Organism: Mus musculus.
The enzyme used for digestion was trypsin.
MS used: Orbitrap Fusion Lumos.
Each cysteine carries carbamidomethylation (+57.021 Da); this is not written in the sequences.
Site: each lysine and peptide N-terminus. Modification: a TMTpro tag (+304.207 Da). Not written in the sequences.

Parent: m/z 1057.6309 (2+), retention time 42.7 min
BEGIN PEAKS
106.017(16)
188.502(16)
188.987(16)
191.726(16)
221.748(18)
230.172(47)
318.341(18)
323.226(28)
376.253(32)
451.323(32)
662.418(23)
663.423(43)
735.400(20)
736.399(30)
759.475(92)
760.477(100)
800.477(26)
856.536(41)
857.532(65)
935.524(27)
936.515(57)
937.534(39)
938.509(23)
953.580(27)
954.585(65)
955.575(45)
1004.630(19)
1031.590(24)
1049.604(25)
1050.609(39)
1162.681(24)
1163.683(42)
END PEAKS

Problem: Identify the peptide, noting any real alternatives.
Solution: ASGTGGLSLLPPPPGGK, confident, 99%

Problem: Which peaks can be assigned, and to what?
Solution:
376.253 → b1
451.323 → y1
662.418 → y4
735.400 → b6
759.475 → y5
856.536 → y6
935.524 → b8
953.580 → y7

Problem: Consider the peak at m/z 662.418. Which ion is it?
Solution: m/z 662.418 corresponds to y4, i.e. the last 4 residues (PGGK), charge 1+.

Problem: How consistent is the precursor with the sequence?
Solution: theoretical_mz=1057.6269; error=+3.8 ppm.

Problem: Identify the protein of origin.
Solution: Adaptin ear-binding coat-associated protein 1 (Necap1, Q9CR95), residues 178 to 194.